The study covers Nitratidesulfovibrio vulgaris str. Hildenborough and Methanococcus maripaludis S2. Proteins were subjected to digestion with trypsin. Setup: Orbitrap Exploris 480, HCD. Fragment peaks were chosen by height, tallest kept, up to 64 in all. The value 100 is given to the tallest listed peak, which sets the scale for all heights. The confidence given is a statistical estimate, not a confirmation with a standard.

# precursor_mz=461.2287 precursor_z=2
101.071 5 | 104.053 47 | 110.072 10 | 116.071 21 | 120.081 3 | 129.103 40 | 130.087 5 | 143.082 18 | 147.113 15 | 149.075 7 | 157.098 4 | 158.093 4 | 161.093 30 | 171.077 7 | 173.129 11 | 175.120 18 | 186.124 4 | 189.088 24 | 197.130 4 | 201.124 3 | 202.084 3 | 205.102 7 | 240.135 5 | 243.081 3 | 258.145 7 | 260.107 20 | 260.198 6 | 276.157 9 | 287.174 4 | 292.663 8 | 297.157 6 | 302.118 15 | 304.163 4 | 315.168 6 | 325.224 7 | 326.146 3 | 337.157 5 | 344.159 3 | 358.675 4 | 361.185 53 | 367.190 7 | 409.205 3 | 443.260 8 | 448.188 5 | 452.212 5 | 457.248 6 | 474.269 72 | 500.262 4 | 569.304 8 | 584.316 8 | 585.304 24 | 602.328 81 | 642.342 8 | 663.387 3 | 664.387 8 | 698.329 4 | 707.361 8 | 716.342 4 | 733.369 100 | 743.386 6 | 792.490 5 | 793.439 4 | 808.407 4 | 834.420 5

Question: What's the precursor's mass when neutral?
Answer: With 1.00728 as the proton mass, (m/z − 1.00728) × 2 = 920.443 Da.

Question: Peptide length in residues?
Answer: Peptide length = 8 residues.

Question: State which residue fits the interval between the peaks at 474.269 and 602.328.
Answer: Gap 128.059: glutamine (Q), residue mass 128.059.

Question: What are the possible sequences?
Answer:
1. STMQIGER 99%

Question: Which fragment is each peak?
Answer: 733.369 -> y6+, 602.328 -> y5+, 474.269 -> y4+, 361.185 -> y3+, 104.053 -> imm(M), 161.093 -> a2+, 189.088 -> b2+, 585.304 -> y5-NH3+, 260.107 -> int MQ, 175.120 -> y1+, 302.118 -> b3-H2O+, 292.663 -> y5-H2O++, 584.316 -> y5-H2O+, 171.077 -> b2-H2O+, 367.190 -> y6++, 101.071 -> imm(Q), 448.188 -> b4+, 834.420 -> y7+, 358.675 -> y6-NH3++, 158.093 -> y1-NH3+, 716.342 -> y6-NH3+, 304.163 -> y2+, 344.159 -> y3-NH3+

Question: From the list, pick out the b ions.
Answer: b2 and b4.